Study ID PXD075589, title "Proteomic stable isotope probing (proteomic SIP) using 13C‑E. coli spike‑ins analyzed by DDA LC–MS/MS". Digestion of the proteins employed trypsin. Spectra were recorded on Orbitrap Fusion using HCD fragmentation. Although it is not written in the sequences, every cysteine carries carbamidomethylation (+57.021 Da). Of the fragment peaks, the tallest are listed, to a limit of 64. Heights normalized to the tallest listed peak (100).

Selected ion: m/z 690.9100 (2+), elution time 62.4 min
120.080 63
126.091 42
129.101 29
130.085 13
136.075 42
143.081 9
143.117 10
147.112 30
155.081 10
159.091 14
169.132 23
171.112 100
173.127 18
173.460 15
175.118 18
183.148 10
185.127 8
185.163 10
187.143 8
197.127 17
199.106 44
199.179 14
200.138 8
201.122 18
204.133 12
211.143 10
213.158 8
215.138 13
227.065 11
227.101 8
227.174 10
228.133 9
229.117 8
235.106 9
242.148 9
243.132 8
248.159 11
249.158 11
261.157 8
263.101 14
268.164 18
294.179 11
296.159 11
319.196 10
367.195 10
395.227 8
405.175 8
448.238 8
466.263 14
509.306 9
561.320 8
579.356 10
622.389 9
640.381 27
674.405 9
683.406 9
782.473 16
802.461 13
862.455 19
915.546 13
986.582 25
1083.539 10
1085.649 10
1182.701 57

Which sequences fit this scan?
{"TPPVAIQLLEATK": 0.99}

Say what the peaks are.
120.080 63 ?
126.091 42 ?
129.101 29 y1-H2O
130.085 13 y1-NH3
136.075 42 ?
143.081 9 ?
143.117 10 ?
147.112 30 y1
155.081 10 ?
159.091 14 ?
169.132 23 internal-PV-CO
171.112 100 a2
173.127 18 ?
173.460 15 ?
175.118 18 ?
183.148 10 ?
185.127 8 internal-AI
185.163 10 ?
187.143 8 ?
197.127 17 internal-PV
199.106 44 b2
199.179 14 internal-LL-CO
200.138 8 ?
201.122 18 ?
204.133 12 ?
211.143 10 ?
213.158 8 ?
215.138 13 internal-LE-CO
227.065 11 ?
227.101 8 ?
227.174 10 internal-LL
228.133 9 ?
229.117 8 ?
235.106 9 ?
242.148 9 internal-IQ
243.132 8 internal-LE
248.159 11 y2
249.158 11 ?
261.157 8 ?
263.101 14 ?
268.164 18 a3
294.179 11 internal-PPV
296.159 11 b3
319.196 10 y3
367.195 10 ?
395.227 8 b4
405.175 8 ?
448.238 8 y4
466.263 14 b5
509.306 9 internal-PVAIQ
561.320 8 y5
579.356 10 ?
622.389 9 internal-PVAIQL
640.381 27 y12++
674.405 9 y6
683.406 9 ?
782.473 16 ?
802.461 13 y7
862.455 19 ?
915.546 13 y8
986.582 25 y9
1083.539 10 ?
1085.649 10 y10
1182.701 57 y11

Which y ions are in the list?
y1, y2, y3, y4, y5, y6, y7, y8, y9, y10, y11 and y12.